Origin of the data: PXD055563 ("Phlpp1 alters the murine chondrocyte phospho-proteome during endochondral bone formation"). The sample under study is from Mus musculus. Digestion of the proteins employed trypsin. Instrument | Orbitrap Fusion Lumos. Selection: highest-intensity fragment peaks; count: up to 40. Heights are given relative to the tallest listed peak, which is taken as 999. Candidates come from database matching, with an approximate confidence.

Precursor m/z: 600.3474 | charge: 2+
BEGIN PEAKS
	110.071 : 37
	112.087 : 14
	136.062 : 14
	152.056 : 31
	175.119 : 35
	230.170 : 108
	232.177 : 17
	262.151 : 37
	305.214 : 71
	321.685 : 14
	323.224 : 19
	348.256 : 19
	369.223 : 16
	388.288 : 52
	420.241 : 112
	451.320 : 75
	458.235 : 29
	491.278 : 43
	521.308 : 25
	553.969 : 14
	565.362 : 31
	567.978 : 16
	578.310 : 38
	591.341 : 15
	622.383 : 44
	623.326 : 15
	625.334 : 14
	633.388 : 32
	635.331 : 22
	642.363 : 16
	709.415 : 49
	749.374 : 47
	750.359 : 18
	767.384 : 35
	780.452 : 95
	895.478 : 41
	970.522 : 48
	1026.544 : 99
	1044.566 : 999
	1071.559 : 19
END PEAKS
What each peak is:
  451.32 y1+
  565.36 y3+
  622.38 y4+
  578.31 b3+
  635.33 b4+
  749.37 b6+
  591.34 parent-H2O++
  305.21 intact tag
Proposed peptides:
1. [TMTpro]-SDAGGGK[TMTpro]	50%
2. [TMTpro]-DSAGGGK[TMTpro]	30%
Two adjacent residues could be the other way round.